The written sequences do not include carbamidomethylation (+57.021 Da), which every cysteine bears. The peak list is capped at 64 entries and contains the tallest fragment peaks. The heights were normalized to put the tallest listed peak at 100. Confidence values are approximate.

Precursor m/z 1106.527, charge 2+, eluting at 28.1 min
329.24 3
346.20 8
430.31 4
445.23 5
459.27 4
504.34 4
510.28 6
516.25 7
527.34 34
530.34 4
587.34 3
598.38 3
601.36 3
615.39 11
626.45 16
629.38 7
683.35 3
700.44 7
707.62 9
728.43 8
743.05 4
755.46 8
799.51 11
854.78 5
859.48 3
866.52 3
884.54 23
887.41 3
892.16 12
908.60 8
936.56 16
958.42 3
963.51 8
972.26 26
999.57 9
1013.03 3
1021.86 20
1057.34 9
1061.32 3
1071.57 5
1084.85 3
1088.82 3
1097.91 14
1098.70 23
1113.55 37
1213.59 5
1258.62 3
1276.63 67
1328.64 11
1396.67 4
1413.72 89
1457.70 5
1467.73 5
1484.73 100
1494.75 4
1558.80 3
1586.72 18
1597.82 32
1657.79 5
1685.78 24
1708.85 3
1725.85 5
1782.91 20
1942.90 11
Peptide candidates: {"VAVCGQIAHYNDEEVPTGPR": 0.99}
Elemental formula: C94H146N28O32S; Calculated mass: 2211.0379 Da; Explained intensity: 87%; Backbone bonds with an ion: 15 of 19; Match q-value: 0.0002; Precursor neutral mass: 2211.039 Da
Marked peaks: 329.24 = y3 | 459.27 = a5 | 510.28 = y5-NH3 | 527.34 = y5 | 587.34 = a6 | 598.38 = b6-NH3 | 615.39 = b6 | 626.45 = y6 | 700.44 = a7 | 707.62 = y12²⁺ | 728.43 = b7 | 743.05 = y13²⁺ | 755.46 = y7 | 799.51 = b8 | 866.52 = y8-H2O | 884.54 = y8 | 892.16 = y16²⁺ or b16²⁺ | 908.60 = a9 | 936.56 = b9 | 972.26 = y17²⁺ | 999.57 = y9 | 1021.86 = y18²⁺ | 1057.34 = y19²⁺ | 1071.57 = a10 | 1097.91 = precursor-H2O²⁺ | 1113.55 = y10 | 1213.59 = b11 | 1258.62 = y11-H2O | 1276.63 = y11 | 1328.64 = b12 | 1396.67 = y12-NH3 | 1413.72 = y12 | 1457.70 = b13 | 1467.73 = y13-NH3 | 1484.73 = y13 | 1558.80 = a14 | 1586.72 = b14 | 1597.82 = y14 | 1657.79 = a15 | 1685.78 = b15 | 1708.85 = y15-NH3 | 1725.85 = y15 | 1782.91 = y16 or b16 | 1942.90 = y17

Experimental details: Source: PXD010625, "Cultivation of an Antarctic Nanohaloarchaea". Experimental condition: run type: fraction series; organism: Candidatus Nanohaloarchaeum antarcticus with Halorubrum lacusprofundi (enrichment co-culture); material: cells (whole cell protein extract); extract: SDS-PAGE gel slice, in-gel trypsin digest; fraction: gel slice below 52 kDa. Protease used: trypsin. Analysis was carried out on Orbitrap Fusion Lumos. Fragment tolerance: 0.5 m/z.